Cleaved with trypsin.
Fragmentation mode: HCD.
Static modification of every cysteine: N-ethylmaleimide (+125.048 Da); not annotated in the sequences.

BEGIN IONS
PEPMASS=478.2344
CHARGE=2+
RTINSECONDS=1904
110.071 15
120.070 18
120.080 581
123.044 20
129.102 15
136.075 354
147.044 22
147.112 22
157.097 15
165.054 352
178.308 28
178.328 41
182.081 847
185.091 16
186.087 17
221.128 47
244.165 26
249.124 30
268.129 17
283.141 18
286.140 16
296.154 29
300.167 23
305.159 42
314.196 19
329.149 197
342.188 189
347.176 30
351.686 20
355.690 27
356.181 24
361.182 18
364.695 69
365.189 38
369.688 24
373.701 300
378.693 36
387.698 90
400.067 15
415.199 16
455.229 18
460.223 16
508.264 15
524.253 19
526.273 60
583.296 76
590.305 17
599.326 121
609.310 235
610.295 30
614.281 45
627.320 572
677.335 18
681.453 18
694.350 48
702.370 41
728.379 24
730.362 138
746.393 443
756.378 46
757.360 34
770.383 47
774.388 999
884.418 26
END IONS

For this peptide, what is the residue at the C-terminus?
Tyrosine, symbol Y.

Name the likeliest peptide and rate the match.
ANRPSTFY, 0.99

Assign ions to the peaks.
774.388 (b7) | 182.081 (y1) | 120.080 (imm(F)) | 627.320 (b6) | 746.393 (a7) | 136.075 (imm(Y)) | 609.310 (b6-H2O) | 329.149 (y2) | 342.188 (b3) | 599.326 (a6) | 387.698 (b7++) | 526.273 (b5) | 770.383 (y6) | 221.128 (TF-CO internal) | 756.378 (b7-H2O) | 614.281 (y5) | 305.159 (b6-H2O++) | 378.693 (b7-H2O++) | 757.360 (b7-NH3) | 249.124 (TF internal) | 610.295 (b6-NH3) | 884.418 (y7) | 314.196 (a3) | 186.087 (b2) | 268.129 (PST-H2O internal) | 185.091 (PS internal) | 286.140 (PST internal) | 508.264 (b5-H2O) | 157.097 (PS-CO internal)

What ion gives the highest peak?
mz=774.388; ion=b7; description=the first 7 residues (ANRPSTF), charge 1+

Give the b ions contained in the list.
b2, b3, b5, b6 and b7.